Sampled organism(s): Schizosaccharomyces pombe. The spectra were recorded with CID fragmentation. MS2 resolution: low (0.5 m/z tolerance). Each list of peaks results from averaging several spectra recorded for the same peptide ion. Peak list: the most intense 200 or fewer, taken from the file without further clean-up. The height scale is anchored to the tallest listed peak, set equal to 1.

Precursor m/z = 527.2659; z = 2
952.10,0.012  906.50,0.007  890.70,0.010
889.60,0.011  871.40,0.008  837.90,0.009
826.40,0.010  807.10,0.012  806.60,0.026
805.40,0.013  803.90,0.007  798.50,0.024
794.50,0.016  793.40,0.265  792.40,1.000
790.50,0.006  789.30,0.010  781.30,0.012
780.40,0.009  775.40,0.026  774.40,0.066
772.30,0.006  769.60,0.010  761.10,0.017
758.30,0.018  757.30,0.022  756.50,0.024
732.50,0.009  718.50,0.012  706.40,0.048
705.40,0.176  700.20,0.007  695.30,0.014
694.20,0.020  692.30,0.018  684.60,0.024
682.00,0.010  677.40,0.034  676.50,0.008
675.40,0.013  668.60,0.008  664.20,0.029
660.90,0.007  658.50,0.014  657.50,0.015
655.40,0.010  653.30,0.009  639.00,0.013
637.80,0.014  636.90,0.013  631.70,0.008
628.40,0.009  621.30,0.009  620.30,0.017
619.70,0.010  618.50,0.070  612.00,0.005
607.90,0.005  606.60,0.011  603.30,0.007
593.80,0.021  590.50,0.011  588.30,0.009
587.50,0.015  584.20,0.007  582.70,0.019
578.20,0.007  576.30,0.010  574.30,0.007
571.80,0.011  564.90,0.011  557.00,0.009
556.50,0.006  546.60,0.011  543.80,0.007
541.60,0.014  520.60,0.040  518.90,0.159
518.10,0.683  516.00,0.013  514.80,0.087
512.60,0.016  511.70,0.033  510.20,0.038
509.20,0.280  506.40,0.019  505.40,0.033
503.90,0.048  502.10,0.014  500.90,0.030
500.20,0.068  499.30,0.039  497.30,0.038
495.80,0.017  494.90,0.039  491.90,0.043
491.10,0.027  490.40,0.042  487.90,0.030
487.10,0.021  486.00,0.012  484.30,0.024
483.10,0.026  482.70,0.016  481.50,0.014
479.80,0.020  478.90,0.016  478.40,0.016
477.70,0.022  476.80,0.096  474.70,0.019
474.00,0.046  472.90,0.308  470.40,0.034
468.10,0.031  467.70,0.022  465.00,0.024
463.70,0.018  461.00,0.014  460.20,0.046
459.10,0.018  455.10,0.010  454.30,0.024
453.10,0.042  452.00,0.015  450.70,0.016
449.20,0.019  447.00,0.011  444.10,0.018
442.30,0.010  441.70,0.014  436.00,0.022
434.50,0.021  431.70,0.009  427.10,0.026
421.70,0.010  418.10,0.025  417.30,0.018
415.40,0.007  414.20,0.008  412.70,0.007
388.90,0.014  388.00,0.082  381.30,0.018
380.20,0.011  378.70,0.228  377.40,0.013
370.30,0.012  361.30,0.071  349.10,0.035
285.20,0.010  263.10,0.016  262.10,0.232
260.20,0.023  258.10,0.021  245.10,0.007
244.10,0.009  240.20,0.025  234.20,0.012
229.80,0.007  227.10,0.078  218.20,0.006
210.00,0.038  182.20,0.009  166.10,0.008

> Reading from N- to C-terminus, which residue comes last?
Lysine, i.e. K.

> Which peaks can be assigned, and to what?
| m/z | ion |
|---|---|
| 260.20 | y2+ |
| 262.10 | b2+ |
| 349.10 | b3+ |
| 361.30 | y3+ |
| 388.00 | y8-H2O++ |
| 418.10 | b4-H2O+ |
| 436.00 | b4+ |
| 460.20 | y4+ |
| 476.80 | y9++ |
| 518.10 | parent-H2O++ |
| 618.50 | y6+ |
| 705.40 | y7+ |
| 706.40 | y7+ isotope |
| 774.40 | y8-H2O+ |
| 792.40 | y8+ |
| 793.40 | y8+ isotope |

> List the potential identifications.
TC[Carbamidomethyl]SSSAVTLK
Probability: 0.99

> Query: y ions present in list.
y2, y3, y4, y6, y7, y8 and y9.

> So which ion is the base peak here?
The ion at m/z 792.40 is y8+, corresponding to the last 8 residues (SSSAVTLK), charge 1+.

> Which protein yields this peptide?
NifU-like protein C1709.19c (SPBC1709.19c, Q9UUB8), residues 202 to 211.

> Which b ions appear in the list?
b2, b3 and b4.